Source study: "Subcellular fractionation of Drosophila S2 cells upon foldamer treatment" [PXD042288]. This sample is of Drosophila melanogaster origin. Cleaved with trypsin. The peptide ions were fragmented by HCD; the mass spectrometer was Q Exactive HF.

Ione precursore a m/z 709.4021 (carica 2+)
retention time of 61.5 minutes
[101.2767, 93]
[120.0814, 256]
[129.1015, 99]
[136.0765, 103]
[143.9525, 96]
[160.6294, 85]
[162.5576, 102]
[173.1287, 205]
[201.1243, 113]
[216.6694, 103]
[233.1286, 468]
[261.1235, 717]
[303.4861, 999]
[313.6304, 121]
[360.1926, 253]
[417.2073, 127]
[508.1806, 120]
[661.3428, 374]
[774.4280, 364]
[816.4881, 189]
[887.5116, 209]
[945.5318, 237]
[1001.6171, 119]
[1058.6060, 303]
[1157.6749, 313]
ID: PYVLETVQDLIK (high)
PTMs: none | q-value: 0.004 | Source protein: Importin-9 (Ipo9, Q9VGP4) | Location: 613-624 | Species: Drosophila melanogaster | Precursor neutral mass: 1416.790 Da | Peptide ends: one end was not made by the enzyme
Labelled peaks:
129.1015 → y1-H2O
136.0765 → Imm-Y
173.1287 → internal TV-CO
201.1243 → internal TV
233.1286 → a2
261.1235 → b2
360.1926 → b3
816.4881 → y7
945.5318 → y8
1058.6060 → y9
1157.6749 → y10